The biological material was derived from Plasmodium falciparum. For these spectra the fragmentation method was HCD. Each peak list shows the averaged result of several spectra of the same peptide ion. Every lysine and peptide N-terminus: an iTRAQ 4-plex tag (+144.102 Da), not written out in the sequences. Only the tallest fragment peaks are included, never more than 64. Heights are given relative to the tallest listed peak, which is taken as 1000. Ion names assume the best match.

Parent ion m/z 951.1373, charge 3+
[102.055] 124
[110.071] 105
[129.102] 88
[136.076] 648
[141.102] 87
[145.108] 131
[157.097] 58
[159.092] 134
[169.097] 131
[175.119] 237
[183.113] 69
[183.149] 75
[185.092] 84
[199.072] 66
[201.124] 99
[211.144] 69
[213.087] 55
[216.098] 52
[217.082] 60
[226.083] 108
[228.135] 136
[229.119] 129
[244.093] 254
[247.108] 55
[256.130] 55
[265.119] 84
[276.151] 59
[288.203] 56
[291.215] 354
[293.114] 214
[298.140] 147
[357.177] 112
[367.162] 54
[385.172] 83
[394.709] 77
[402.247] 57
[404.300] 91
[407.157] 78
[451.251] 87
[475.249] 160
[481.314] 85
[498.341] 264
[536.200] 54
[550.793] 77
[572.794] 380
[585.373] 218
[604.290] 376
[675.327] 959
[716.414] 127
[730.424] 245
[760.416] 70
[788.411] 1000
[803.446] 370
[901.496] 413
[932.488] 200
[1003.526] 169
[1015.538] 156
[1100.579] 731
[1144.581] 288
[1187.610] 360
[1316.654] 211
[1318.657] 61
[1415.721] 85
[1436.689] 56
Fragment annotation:
y1: 175.119
y2: 288.203
y4: 498.341
y5: 585.373
y6: 716.414
y7: 803.446
y8: 932.488
y9: 1003.526
y10: 1100.579
y10++: 550.793
y11: 1187.610
y12: 1316.654
y13: 1415.721
b1: 276.151
b3: 475.249
b4: 604.290
b5: 675.327
b6: 788.411
b7: 901.496
b8: 1015.538
b9: 1144.581
b11: 1436.689
y4-NH3: 481.314
a6: 760.416
int PA-CO: 141.102
int SP-CO: 157.097
int PA: 169.097
int PI-CO: 183.149
int SP: 185.092
int ES-H2O: 199.072
int EV-CO: 201.124
int PI: 211.144
int NE-CO: 216.098
int ES: 217.082
int NE-H2O: 226.083
int LN: 228.135
int EV: 229.119
int NE: 244.093
int SPA: 256.130
int EY-CO: 265.119
int EY: 293.114
int PAE: 298.140
int LNE: 357.177
int ESPA: 385.172
int NEY: 407.157
int NEYE: 536.200
E immonium: 102.055
Y immonium: 136.076
intact tag: 145.108
Peptide: MAQEALLNEYEVESPAESMSPILR
Posterior probability: 99%
Modified residues: only the fixed ones; Molecular formula: C120[13C]3H199N30[15N]O42S2; Monoisotopic mass: 2850.3901 Da; Intensity explained: 84%; Bonds covered: 20 of 23